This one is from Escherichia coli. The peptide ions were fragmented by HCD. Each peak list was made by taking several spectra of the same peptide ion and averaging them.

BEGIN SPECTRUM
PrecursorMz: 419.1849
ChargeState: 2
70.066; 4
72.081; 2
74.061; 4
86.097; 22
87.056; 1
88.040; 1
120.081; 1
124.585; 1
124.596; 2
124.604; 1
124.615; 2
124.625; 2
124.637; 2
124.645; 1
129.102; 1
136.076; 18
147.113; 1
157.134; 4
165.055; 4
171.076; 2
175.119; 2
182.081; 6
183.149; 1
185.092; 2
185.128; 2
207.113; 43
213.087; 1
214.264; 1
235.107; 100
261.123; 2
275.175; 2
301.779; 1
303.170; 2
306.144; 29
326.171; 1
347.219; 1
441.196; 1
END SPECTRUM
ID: DPLDNTY
Probability: 98%
Chemical formula: C36H52N8O15; Theoretical neutral mass: 836.3552 Da; From protein: Periplasmic oligopeptide-binding protein OppA (oppA, P23843); Position in protein: 528-534; Stretches of unproven order: D1-P2, N5-T6
Ions assigned: 86.097: immonium L/I, 136.076: immonium Y, 182.081: y1, 70.066: immonium P, 74.061: immonium T, 185.092: a2, 326.171: b3, 213.087: b2, 441.196: b4, 88.040: a1, 87.056: immonium N